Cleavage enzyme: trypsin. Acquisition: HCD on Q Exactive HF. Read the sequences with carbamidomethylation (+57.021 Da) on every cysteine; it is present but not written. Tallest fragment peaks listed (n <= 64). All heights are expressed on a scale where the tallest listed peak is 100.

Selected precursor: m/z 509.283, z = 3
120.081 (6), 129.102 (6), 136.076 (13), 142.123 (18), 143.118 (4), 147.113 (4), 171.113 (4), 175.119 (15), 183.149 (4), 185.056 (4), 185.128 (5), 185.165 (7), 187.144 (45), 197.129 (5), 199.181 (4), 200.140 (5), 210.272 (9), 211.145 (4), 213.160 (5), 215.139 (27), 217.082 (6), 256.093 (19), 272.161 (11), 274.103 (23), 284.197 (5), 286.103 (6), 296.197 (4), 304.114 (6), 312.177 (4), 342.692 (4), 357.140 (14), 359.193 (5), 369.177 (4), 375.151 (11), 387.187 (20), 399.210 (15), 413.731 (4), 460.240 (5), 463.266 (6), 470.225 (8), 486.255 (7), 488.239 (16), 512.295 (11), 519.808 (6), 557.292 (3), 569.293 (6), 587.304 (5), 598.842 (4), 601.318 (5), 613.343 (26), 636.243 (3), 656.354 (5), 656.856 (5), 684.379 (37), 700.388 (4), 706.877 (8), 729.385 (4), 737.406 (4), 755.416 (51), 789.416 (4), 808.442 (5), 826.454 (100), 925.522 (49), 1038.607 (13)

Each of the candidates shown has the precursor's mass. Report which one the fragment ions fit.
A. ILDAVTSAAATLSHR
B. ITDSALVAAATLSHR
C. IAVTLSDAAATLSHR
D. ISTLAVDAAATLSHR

ITDSALVAAATLSHR, option B. Matched b and y ions: 12 for A, 21 for B, 14 for C and 12 for D.

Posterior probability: 99%
Matched peaks:
m/z 175.119: y1
m/z 312.177: y2
m/z 399.210: y3
m/z 512.295: y4
m/z 613.343: y5
m/z 684.379: y6
m/z 342.692: y6^2+
m/z 755.416: y7
m/z 826.454: y8
m/z 413.731: y8^2+
m/z 925.522: y9
m/z 463.266: y9^2+
m/z 1038.607: y10
m/z 519.808: y10^2+
m/z 598.842: y12^2+
m/z 656.354: y13^2+
m/z 706.877: y14^2+
m/z 215.139: b2
m/z 488.239: b5
m/z 601.318: b6
m/z 700.388: b7
m/z 737.406: y7-H2O
m/z 808.442: y8-H2O
m/z 197.129: b2-H2O
m/z 470.225: b5-H2O
m/z 187.144: a2
m/z 460.240: a5
m/z 143.118: internal VA-CO
m/z 171.113: internal VA
m/z 185.128: internal AL
m/z 185.165: internal LV-CO
m/z 213.160: internal LV
m/z 217.082: internal TD
m/z 256.093: internal DSA-H2O
m/z 272.161: internal SAL
m/z 274.103: internal DSA
m/z 284.197: internal ALV
m/z 286.103: internal TDS-H2O
m/z 304.114: internal TDS
m/z 375.151: internal TDSA
m/z 387.187: internal DSAL
m/z 656.856: y13^2+ M+1